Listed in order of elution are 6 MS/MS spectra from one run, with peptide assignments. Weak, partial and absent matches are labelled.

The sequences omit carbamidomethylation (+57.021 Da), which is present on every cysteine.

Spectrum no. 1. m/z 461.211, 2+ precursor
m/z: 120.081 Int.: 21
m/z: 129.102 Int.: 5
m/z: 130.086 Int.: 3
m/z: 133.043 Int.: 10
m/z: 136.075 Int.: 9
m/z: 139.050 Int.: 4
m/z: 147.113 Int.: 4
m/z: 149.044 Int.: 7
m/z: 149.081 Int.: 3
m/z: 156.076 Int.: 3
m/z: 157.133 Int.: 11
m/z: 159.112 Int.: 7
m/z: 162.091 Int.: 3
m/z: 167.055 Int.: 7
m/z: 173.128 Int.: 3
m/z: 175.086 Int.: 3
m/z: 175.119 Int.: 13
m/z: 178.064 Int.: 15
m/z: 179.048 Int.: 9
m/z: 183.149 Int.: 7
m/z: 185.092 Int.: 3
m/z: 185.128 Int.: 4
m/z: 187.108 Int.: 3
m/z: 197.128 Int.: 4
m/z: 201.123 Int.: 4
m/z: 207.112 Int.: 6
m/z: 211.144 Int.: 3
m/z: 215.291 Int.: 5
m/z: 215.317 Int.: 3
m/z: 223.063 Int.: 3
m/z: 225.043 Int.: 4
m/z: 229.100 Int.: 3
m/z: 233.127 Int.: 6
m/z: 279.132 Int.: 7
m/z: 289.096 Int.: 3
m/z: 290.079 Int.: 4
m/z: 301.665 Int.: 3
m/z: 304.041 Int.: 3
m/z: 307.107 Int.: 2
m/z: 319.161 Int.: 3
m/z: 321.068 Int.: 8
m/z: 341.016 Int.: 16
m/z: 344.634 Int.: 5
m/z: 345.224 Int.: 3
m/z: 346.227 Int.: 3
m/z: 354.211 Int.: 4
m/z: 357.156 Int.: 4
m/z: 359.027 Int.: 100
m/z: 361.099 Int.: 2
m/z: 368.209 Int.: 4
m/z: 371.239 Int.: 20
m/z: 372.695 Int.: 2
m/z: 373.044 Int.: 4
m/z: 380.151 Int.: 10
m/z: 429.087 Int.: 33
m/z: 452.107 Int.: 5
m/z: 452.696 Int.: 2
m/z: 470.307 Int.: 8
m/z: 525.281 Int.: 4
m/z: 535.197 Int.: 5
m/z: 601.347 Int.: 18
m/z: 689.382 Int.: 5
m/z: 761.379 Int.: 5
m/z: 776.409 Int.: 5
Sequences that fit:
#1 CCMVPVR | 99%
Explained intensity: 19%
Cleavages seen: 5 of 6
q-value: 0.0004
Precursor neutral mass: 920.407 Da
Peak assignments: y1 (175.12); y3 (371.24); y4 (470.31); y5 (601.35); y6 (761.38); b2 (321.07); b3 (452.11); y3-NH3 (354.21); a1 (133.04); p-NH3(2+) (452.70)

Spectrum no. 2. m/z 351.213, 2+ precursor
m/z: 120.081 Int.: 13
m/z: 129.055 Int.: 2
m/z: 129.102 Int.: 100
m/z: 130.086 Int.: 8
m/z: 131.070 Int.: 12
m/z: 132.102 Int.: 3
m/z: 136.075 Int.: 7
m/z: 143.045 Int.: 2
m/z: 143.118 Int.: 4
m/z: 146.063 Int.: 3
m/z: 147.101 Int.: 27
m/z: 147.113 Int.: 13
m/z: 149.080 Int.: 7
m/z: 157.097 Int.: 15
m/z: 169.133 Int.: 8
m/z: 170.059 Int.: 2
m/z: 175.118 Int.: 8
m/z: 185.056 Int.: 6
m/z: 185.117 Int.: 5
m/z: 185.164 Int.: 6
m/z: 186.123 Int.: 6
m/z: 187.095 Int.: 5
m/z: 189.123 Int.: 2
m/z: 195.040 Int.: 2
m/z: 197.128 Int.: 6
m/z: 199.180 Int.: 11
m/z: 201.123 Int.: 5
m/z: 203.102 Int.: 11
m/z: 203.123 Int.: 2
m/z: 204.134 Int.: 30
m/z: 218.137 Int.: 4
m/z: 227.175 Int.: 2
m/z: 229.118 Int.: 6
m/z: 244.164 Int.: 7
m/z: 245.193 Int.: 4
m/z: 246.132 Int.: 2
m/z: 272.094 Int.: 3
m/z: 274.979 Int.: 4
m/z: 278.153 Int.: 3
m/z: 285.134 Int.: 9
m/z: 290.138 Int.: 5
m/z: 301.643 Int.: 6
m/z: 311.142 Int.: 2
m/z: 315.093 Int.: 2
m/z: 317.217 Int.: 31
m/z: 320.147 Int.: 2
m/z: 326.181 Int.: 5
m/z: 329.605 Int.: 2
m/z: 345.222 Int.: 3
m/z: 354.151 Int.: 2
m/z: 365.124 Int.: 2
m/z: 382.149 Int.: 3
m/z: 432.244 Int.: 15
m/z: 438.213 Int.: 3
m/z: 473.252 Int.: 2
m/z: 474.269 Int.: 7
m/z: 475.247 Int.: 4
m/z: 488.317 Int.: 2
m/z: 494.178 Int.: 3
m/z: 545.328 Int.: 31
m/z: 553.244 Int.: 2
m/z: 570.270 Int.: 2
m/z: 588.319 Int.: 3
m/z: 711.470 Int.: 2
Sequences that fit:
#1 GVLDIGK | 98%
Explained intensity: 50%
Cleavages seen: 5 of 6
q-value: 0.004
Precursor neutral mass: 700.411 Da
Peak assignments: y1 (147.11); y2 (204.13); y3 (317.22); y4 (432.24); y5 (545.33); b2 (157.10); y1-NH3 (130.09); y2-H2O (186.12); a2 (129.10); int LD-CO (201.12); int LD (229.12)

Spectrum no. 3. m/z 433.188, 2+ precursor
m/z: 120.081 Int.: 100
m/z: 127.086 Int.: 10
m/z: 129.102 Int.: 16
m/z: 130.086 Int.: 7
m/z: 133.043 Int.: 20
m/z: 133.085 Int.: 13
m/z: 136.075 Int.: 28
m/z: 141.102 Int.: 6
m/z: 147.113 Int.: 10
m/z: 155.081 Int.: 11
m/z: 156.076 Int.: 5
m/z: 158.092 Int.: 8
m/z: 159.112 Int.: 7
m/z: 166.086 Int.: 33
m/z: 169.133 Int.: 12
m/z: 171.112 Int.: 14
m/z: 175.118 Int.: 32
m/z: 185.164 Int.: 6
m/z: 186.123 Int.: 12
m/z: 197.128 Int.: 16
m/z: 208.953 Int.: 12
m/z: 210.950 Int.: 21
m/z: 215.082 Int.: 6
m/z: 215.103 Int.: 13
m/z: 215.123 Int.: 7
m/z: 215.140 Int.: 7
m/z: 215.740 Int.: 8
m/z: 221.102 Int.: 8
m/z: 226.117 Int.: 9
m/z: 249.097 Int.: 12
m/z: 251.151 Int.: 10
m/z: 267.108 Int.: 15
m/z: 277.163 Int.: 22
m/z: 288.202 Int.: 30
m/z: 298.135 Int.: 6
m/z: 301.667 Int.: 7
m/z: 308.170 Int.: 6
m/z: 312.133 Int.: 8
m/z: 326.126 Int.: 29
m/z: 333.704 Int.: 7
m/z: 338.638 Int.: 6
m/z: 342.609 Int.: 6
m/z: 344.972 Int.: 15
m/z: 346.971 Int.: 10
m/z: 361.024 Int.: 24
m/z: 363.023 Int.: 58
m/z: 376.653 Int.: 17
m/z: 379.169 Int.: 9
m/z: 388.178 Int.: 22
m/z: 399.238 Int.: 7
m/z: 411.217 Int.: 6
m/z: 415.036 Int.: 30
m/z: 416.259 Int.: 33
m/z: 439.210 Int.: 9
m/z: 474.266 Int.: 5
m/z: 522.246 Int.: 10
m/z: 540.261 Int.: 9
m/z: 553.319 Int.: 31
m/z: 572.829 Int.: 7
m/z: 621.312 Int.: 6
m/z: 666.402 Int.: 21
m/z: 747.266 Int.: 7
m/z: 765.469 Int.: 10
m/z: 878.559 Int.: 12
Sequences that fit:
#1 MGHLTCF | 55%
#2 none of these | 45%
Precursor neutral mass: 864.361 Da
Peak assignments: y1 (166.09); b3 (326.13); b4 (439.21); b5 (540.26); b5-H2O (522.25); a3 (298.14); a4 (411.22); int GHL (308.17); imm. F (120.08); imm. C(cam) (133.04)

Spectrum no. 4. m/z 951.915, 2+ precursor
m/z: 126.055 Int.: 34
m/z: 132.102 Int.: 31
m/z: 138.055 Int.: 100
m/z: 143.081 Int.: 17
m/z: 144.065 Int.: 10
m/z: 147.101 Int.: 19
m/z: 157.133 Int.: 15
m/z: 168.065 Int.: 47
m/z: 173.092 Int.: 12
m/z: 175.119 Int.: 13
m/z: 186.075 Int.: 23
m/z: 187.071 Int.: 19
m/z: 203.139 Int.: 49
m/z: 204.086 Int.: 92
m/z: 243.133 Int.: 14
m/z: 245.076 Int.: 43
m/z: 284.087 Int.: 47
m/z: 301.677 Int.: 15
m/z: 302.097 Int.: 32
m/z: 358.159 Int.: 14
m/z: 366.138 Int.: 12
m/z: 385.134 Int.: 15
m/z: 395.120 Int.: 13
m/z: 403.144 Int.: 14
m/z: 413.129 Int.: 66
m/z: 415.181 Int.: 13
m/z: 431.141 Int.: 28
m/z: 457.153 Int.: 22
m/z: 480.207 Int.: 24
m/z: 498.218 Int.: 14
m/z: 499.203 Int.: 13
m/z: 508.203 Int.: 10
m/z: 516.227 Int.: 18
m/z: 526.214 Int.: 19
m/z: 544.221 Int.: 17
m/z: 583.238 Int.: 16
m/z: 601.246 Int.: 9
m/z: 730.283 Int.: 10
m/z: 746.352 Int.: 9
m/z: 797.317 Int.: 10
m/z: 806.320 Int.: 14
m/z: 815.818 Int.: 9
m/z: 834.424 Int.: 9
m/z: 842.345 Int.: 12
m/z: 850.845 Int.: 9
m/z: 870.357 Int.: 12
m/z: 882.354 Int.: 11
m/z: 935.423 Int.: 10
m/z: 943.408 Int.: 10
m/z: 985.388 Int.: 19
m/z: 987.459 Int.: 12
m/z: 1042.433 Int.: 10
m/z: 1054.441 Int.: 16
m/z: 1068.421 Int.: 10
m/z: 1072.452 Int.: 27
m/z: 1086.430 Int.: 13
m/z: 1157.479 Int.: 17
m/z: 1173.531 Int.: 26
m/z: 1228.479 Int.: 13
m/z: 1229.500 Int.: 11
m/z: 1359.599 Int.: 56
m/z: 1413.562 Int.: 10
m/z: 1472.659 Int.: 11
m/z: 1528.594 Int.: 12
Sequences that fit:
#1 EGDELGEGERPEDDTAAI | 99%
Explained intensity: 53%
Cleavages seen: 12 of 17
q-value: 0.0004
Precursor neutral mass: 1901.815 Da
Peak assignments: y1 (132.10); y2 (203.14); y9 (987.46); y11 (1173.53); y13 (1359.60); y14 (1472.66); b2 (187.07); b3 (302.10); b4 (431.14); b5 (544.22); b6 (601.25); b7 (730.28); b10 (1072.45); b13 (1413.56); b14 (1528.59); b16(2+) (850.85); b3-H2O (284.09); b4-H2O (413.13); b5-H2O (526.21); b6-H2O (583.24); b10-H2O (1054.44); b15-H2O(2+) (806.32); b16-NH3(2+) (842.35); a4 (403.14); a5 (516.23); p-NH3(2+) (943.41); int AA (143.08); int TA (173.09); int EL (243.13); int DE (245.08); int DEL (358.16); int GDEL (415.18); int PEDD (457.15)

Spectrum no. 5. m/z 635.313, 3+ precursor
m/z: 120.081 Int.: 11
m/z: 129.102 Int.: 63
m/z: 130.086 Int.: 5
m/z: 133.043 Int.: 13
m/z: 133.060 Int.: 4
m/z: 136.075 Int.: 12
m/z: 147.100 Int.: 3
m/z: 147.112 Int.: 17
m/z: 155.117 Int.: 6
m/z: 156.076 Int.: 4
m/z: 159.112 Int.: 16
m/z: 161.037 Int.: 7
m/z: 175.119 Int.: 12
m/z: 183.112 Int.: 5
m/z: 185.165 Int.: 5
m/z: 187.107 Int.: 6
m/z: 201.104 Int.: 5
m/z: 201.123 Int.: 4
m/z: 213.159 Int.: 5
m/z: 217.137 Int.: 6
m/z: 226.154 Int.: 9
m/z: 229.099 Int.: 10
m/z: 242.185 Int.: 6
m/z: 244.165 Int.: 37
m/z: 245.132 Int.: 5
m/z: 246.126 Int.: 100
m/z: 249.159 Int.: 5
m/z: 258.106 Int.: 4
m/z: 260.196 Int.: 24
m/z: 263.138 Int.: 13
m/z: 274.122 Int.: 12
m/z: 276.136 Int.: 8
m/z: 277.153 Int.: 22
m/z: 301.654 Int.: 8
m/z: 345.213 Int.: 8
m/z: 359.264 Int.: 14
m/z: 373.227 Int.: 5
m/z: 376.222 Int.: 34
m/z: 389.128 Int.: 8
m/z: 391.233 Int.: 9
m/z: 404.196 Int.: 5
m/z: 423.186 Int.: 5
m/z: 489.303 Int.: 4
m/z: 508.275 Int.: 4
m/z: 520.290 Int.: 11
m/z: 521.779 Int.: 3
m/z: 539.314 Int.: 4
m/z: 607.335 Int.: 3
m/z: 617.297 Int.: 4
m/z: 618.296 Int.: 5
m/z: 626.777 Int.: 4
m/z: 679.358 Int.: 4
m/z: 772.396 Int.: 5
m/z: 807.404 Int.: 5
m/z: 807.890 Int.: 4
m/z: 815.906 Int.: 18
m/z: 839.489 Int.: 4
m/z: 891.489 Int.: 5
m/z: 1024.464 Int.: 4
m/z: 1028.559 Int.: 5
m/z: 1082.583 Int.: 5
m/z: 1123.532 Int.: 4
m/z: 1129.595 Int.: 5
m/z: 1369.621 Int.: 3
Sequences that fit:
#1 CISGEDITHNGIVYTPK | 99%
Explained intensity: 55%
Cleavages seen: 11 of 16
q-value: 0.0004
Precursor neutral mass: 1902.917 Da
Peak assignments: y1 (147.11); y2 (244.17); y3 (345.21); y4 (508.28); y5 (607.34); y8 (891.49); y9 (1028.56); y10 (1129.60); y12(2+) (679.36); y14(2+) (772.40); y15(2+) (815.91); b2 (274.12); y1-H2O (129.10); y1-NH3 (130.09); y2-H2O (226.15); a1 (133.04); a2 (246.13); int IVY (376.22); int SGED (389.13); imm. Y (136.08)

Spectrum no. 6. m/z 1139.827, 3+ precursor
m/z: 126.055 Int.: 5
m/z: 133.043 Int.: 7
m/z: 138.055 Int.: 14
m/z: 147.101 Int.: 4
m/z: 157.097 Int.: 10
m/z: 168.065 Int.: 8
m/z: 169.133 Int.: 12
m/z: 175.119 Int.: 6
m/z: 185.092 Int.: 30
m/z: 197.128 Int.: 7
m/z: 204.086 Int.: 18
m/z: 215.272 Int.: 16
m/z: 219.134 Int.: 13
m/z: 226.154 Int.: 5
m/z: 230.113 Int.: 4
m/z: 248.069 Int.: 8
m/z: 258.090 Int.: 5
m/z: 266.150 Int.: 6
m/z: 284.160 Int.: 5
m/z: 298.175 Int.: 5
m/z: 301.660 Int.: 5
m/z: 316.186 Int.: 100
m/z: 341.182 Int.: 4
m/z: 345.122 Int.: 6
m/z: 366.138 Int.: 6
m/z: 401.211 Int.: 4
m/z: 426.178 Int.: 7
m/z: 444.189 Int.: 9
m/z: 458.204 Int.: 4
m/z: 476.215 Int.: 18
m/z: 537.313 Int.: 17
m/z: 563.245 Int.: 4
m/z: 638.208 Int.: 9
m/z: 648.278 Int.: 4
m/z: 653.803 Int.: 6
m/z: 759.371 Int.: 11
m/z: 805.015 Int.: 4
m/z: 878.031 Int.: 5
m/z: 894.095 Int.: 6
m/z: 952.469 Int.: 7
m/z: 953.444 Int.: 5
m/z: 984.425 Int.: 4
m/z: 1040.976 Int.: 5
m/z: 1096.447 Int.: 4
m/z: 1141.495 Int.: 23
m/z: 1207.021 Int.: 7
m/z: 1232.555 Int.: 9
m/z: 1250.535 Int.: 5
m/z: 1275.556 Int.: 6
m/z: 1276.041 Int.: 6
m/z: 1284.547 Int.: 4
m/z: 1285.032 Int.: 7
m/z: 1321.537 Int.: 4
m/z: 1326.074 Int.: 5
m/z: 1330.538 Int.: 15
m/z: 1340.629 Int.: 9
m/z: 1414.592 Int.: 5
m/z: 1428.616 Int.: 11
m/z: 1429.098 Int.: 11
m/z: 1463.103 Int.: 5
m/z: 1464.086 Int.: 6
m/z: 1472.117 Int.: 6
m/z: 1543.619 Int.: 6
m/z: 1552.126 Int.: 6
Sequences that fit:
#1 KPDFCPLQCPAHSHYQLCGDSCPVSCPSL | 90%
Explained intensity: 35%
Cleavages seen: 8 of 28
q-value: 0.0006
Precursor neutral mass: 3416.459 Da
Peak assignments: y2 (219.13); y3 (316.19); y4 (476.22); y5 (563.25); y7 (759.37); b2 (226.15); b3 (341.18); b5 (648.28); y3-H2O (298.18); y4-H2O (458.20); b22-NH3(2+) (1321.54); b25-NH3(2+) (1463.10); int PVS-H2O (266.15); int PVS (284.16); int SCP (345.12); int SCPV (444.19); imm. C(cam) (133.04)

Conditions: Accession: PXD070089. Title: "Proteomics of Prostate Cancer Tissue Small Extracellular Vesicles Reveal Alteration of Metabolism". The biological source of the sample is Mus musculus. Experimental condition: material: prostate tissue small extracellular vesicles; extract: ultracentrifugation with iodixanol density cushion. Proteolysis was carried out with trypsin. The instrument in this experiment was Q Exactive HF; ions were fragmented by HCD.